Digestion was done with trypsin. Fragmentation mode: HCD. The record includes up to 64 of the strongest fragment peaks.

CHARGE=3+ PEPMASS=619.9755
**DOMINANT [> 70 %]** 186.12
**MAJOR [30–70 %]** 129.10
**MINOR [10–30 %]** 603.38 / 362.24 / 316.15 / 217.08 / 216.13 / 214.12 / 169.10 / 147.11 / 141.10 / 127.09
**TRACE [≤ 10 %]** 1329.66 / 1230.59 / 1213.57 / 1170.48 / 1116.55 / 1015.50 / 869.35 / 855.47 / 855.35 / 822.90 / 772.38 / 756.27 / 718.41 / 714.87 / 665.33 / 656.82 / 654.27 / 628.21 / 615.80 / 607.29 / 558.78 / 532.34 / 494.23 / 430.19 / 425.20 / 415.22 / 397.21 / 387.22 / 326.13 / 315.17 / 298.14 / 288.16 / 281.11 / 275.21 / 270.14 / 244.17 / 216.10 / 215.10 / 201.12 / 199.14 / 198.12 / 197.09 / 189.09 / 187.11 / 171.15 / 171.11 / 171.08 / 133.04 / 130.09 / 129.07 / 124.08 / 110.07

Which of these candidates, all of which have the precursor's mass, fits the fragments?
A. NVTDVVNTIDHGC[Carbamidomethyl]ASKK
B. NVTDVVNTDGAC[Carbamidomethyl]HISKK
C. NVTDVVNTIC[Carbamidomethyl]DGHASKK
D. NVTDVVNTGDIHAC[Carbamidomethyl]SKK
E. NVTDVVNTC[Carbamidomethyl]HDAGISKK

E. In terms of matched b and y ions, the counts are 16 for A, 16 for B, 16 for C, 16 for D and 20 for E.

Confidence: 99%
Annotated peaks:
imm H: 110.07
internal AG: 129.07
y1-H2O: 129.10
y1-NH3: 130.09
imm C(cam): 133.04
y1: 147.11
internal GI: 171.11
internal VV-CO: 171.15
a2: 186.12
internal DV-CO: 187.11
internal TD-CO: 189.09
b2-NH3: 197.09
internal SK-H2O: 198.12
internal VV: 199.14
internal VT: 201.12
b2: 214.12
internal DV: 215.10
internal NT: 216.10
internal SK: 216.13
internal TD: 217.08
y2: 275.21
b3-NH3: 298.14
b3: 315.17
internal VTD: 316.15
y3: 362.24
internal VTDV: 415.22
b4: 430.19
y5: 532.34
y10^2: 558.78
y6: 603.38
y11-NH3^2: 607.29
y11^2: 615.80
y12-NH3^2: 656.82
y12^2: 665.33
y13^2: 714.87
y7: 718.41
y14^2: 772.38
y15^2: 822.90
y8: 855.47
y9: 1015.50
y10: 1116.55
y11-NH3: 1213.57
y11: 1230.59
y12: 1329.66